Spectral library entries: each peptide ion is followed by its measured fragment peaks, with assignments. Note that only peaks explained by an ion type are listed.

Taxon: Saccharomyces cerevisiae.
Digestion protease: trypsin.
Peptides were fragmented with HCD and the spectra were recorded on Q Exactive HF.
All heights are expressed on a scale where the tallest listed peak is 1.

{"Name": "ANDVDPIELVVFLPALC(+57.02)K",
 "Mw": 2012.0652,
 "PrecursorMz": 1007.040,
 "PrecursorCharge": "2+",
 "mzs": [120.081, 129.103, 147.113, 183.149, 186.088, 211.144, 282.181, 301.114, 307.145, 326.173, 340.188, 372.188, 400.183, 420.229, 453.271, 455.213, 515.213, 552.341, 588.320, 651.407, 701.405, 725.350, 848.471, 947.540, 1046.613, 1159.710, 1288.745, 1498.877, 1613.903],
 "intensities": [0.27, 0.08, 0.07, 0.14, 0.20, 0.11, 0.07, 0.64, 0.15, 0.09, 0.18, 0.10, 0.08, 0.12, 0.20, 0.08, 0.11, 0.18, 1.00, 0.07, 0.30, 0.10, 0.38, 0.47, 0.27, 0.16, 0.19, 0.39, 0.15],
 "assignment": ["imm. F", "y1-H2O", "y1", "internal PI-CO", "b2", "internal PI", "internal LPA", "b3", "y2", "internal DPI", "internal PIE", "a4", "b4", "y3", "internal PIEL", "internal DPIE", "b5", "internal PIELV", "y5", "internal PIELVV", "y6", "b7", "y7", "y8", "y9", "y10", "y11", "y13", "y14"]}
Match confidence: secure

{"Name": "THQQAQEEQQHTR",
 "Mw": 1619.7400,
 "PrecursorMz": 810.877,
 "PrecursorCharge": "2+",
 "mzs": [110.071, 175.119, 211.119, 239.114, 257.124, 266.124, 276.166, 328.160, 349.162, 367.172, 413.226, 495.231, 541.284, 566.268, 669.341, 682.817, 683.313, 691.824, 694.327, 751.847, 760.352, 781.354, 798.386, 801.874, 802.364, 823.369, 927.427, 952.404, 1037.472, 1038.464, 1055.487, 1080.474, 1126.523, 1208.533, 1237.554, 1254.582, 1364.626, 1365.620, 1382.649],
 "intensities": [0.07, 0.11, 0.09, 1.00, 0.04, 0.04, 0.10, 0.04, 0.07, 0.40, 0.14, 0.17, 0.11, 0.14, 0.16, 0.22, 0.30, 0.16, 0.07, 0.04, 0.30, 0.27, 0.20, 0.24, 0.40, 0.06, 0.24, 0.06, 0.06, 0.06, 0.39, 0.04, 0.58, 0.05, 0.17, 0.62, 0.10, 0.28, 0.82],
 "assignment": ["imm. H", "y1", "a2", "b2", "internal QQ", "internal HQ", "y2", "internal QQA", "b3-H2O", "b3", "y3", "b4", "y4", "b5", "y5", "y11-H2O^2", "y11-NH3^2", "y11^2", "b6", "y12-NH3^2", "y12^2", "y6-NH3", "y6", "precursor-H2O^2", "precursor-NH3^2", "b7", "y7", "b8", "y8-H2O", "y8-NH3", "y8", "b9", "y9", "b10", "y10-NH3", "y10", "y11-H2O", "y11-NH3", "y11"]}
Match confidence: secure

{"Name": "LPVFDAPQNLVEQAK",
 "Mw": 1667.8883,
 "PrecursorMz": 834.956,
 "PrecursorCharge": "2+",
 "mzs": [101.071, 102.055, 120.081, 129.103, 130.086, 147.113, 183.149, 201.124, 211.144, 218.150, 310.213, 329.183, 334.140, 340.161, 344.197, 346.209, 453.248, 459.225, 475.252, 513.785, 530.264, 552.318, 572.312, 574.321, 643.348, 801.448, 1026.561, 1097.602, 1212.623, 1359.689],
 "intensities": [0.17, 0.16, 0.38, 0.43, 0.19, 0.32, 0.55, 0.29, 1.00, 0.19, 0.32, 0.12, 0.12, 0.14, 0.23, 0.13, 0.16, 0.42, 0.30, 0.10, 0.19, 0.11, 0.21, 0.21, 0.09, 0.10, 0.70, 0.28, 0.23, 0.26],
 "assignment": ["imm. Q", "imm. E", "imm. F", "y1-H2O", "y1-NH3", "y1", "a2", "y2-NH3", "b2", "y2", "b3", "y3-NH3", "internal FDA", "internal PQN", "internal PVF", "y3", "internal PQNL", "internal PVFD", "y4", "y9^2", "internal PVFDA", "internal PQNLV", "b5", "y5", "b6", "y7", "y9", "y10", "y11", "y12"]}
Match confidence: probable